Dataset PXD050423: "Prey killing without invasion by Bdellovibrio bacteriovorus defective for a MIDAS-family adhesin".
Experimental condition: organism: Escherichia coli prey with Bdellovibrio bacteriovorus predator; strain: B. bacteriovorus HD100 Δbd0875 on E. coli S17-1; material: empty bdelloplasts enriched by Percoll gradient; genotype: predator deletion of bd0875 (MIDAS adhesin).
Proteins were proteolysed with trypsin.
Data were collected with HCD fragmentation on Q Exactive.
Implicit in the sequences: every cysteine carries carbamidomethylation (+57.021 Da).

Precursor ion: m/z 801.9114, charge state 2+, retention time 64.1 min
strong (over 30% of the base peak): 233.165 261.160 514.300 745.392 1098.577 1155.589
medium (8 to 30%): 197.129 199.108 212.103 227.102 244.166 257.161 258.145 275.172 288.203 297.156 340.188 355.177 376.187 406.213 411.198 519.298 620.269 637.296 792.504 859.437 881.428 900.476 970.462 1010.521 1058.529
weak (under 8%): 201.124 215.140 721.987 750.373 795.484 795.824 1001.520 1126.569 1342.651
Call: LFDEPTSALDPELR (probable)
Modifications: none
Molecular formula: C71H111N17O25
Monoisotopic mass: 1601.7937 Da
Bonds covered: 7 of 13
Cleavage: one end was not made by the enzyme
Order taken from the database: L1-F2, S7-D10, P11-E12, L13-R14
Fragment matches: a2 at 233.165, y4 at 514.300, y10 at 1098.577, b2 at 261.160, int. PEL at 340.188, y8 at 900.476, y2 at 288.203, b3 at 376.187, y12 at 1342.651, y9 at 1001.520